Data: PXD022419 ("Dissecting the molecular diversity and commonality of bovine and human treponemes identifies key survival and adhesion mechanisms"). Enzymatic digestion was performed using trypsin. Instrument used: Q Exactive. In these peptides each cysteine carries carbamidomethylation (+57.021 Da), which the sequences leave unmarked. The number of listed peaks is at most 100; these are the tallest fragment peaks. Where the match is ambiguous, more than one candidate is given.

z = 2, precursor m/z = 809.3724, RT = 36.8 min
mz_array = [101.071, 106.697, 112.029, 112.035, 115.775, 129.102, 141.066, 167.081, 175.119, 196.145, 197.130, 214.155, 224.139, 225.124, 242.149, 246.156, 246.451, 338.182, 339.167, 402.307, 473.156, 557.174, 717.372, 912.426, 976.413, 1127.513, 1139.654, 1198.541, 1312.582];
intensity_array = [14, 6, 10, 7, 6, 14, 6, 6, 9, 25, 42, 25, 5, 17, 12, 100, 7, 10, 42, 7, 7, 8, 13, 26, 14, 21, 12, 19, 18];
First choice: QLNASQSFM(+15.99)YADAR, probability 90%
Molecular formula: C68H104N20O24S
Bond coverage: 4 of 13
From protein: Peptidase S9 prolyl oligopeptidase (TPE_0725, S6A342)
Measured neutral mass: 1616.730 Da
Fragment annotation: 246.156 = y2, 339.167 = b3-NH3, 912.426 = y8-CH4SO, 214.155 = a2, 1127.513 = y10-CH4SO, 1198.541 = y11-CH4SO, 225.124 = b2-NH3, 101.071 = a1, 976.413 = y8, 242.149 = b2, 338.182 = b3-H2O, 175.119 = y1, 224.139 = b2-H2O